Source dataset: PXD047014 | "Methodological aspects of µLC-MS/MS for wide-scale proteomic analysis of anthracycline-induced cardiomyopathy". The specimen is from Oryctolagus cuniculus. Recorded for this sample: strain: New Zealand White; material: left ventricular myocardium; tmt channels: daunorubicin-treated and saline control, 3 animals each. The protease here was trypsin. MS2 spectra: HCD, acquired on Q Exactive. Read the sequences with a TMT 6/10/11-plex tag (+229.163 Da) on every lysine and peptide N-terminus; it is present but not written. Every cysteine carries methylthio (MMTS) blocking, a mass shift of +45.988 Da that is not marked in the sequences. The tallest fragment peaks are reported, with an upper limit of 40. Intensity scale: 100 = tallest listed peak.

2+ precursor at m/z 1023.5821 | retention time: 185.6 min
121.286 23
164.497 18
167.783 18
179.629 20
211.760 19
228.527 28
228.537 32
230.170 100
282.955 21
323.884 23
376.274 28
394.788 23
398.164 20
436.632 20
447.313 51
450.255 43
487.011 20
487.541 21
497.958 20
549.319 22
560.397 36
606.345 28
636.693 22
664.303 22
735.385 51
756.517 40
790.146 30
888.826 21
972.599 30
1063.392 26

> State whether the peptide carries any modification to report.
No.

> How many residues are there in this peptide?
Residue count: 15.

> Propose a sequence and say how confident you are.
{"YGVGEPLESEPVIAK": 0.99}

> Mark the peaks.
intact tag	230.170
b5	735.385
y2	447.313
b2	450.255
y5	756.517
y3	560.397
y7	972.599
y1	376.274
b4	606.345
b3	549.319